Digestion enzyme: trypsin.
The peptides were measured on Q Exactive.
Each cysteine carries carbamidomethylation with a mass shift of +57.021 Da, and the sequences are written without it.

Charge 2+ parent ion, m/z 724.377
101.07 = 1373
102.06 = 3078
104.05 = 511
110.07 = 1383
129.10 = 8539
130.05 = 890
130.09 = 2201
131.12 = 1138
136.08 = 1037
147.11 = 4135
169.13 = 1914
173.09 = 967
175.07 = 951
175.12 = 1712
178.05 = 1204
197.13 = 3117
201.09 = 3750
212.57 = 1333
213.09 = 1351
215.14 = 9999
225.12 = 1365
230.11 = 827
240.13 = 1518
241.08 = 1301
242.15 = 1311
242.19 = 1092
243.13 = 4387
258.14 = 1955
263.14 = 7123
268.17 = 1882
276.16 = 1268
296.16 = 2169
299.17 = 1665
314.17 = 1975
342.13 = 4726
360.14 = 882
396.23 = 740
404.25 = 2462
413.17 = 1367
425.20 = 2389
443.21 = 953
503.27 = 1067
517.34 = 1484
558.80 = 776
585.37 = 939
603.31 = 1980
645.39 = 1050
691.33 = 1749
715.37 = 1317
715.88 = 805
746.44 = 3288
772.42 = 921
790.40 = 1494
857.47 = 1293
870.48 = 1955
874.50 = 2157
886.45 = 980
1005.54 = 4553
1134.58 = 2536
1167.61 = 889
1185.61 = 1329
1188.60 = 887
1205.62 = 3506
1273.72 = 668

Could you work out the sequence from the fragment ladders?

A precursor at m/z 724.377 with charge 2+ means a neutral mass of 1446.739 Da.

The y series goes from the C-terminus, and its starting value is water plus a proton (19.018):
y1 147.11: +128.09 = K
y2 276.16: +129.05 = E
y3 404.25: +128.09 = K
y4 517.34: +113.09 = L/I
y5 645.39: +128.05 = Q
y6 746.44: +101.05 = T
y7 874.50: +128.06 = Q
y8 1005.54: +131.04 = M
y9 1134.58: +129.04 = E
y10 1205.62: +71.04 = A
Subtract the last y ion from the whole peptide (MH+): 242.13 = possibly E + L/I, or K + N (order not shown)

b series (read from the N-terminus; start 1.007, a proton):
b2 243.13: +242.12 = possibly E + L/I, or K + N (order not shown)
b3 314.17: +71.04 = A
b4 443.21: +129.04 = E

Reading, N- to C-terminus: [242.12]AEMQTQLKEK (unresolved stretches are given as masses). Any L could be I.

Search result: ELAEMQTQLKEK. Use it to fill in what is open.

Gap 242.12 -> EL (242.127)
Its calculated mass is 1446.739 Da, and the precursor gives 1446.739.

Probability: 99%
Assignments: 215.14 = a2; 129.10 = y1-H2O; 1005.54 = y8; 243.13 = b2; 147.11 = y1; 201.09 = int. AE; 1205.62 = y10; 746.44 = y6; 102.06 = a1; 1134.58 = y9; 404.25 = y3; 425.20 = b4-H2O; 130.09 = y1-NH3; 296.16 = b3-H2O; 874.50 = y7; 603.31 = y10²⁺; 314.17 = b3; 258.14 = y2-H2O; 517.34 = y4; 101.07 = immonium Q; 225.12 = b2-H2O; 715.37 = precursor-H2O²⁺; 242.15 = int. QL; 857.47 = y7-NH3; 276.16 = y2; 242.19 = int. LK; 503.27 = y8²⁺; 645.39 = y5; 173.09 = int. AE-CO; 443.21 = b4; 1188.60 = y10-NH3; 230.11 = int. QT; 104.05 = immonium M